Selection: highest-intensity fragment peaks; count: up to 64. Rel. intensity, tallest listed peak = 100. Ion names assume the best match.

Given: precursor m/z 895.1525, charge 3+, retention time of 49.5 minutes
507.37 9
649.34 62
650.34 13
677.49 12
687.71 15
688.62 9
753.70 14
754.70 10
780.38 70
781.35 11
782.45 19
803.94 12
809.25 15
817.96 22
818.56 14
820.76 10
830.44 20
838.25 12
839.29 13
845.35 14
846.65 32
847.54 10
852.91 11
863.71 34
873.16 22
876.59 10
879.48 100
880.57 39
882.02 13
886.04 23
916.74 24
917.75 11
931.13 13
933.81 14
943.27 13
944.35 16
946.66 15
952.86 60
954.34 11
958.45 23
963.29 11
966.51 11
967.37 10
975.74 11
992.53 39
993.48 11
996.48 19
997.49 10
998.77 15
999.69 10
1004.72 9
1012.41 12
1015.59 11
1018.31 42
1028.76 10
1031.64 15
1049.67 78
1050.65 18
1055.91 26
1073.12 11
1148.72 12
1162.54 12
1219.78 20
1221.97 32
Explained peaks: 649.34 [y(5)+], 780.38 [y(6)+ +M], 879.48 [y(7)+ +V], 992.53 [y(8)+ +I], 1049.67 [y(9)+ +G], 1162.54 [y(10)+ +L], 1219.78 [y(11)+ +G], 863.71 [y(17)++], 963.29 [y(19)++ +AK], 1221.97 [y(24)++], 830.44 [b(8)+], 958.45 [b(9)+ +K], 817.96 [b(17)++], 846.65 [b(18)++ +G], 952.86 [b(20)++ +IV], 1018.31 [b(21)++ +M], 650.34 [y(5)+ isotope], 781.35 [y(6)+ isotope], 880.57 [y(7)+ isotope], 993.48 [y(8)+ isotope], 1050.65 [y(9)+ isotope]
Top hit: LQFNAGQAKPGPALAGLGIVMPEFTR - 0.90
PTMs: none; Molecular formula: C122H195N33O33S; Calculated monoisotopic mass: 2682.4316 Da; Source protein: Large ribosomal subunit protein uL11 (rplK, Q4A9M8); Protein positions: 12-37; Organism: Mesomycoplasma hyopneumoniae; Neutral mass: 2682.436 Da; Order taken from the database: L1-Q2, F3-Q7, P10-A15, P22-R26

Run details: The study's record names Mesomycoplasma hyopneumoniae J and Mesomycoplasma hyopneumoniae 7448. Recorded for this sample: strain: 7448; treatment: control (no stress). The digesting enzyme was trypsin. Spectra were acquired by CID fragmentation; the instrument was LTQ Orbitrap Elite. Fragment tolerance: 0.5 m/z.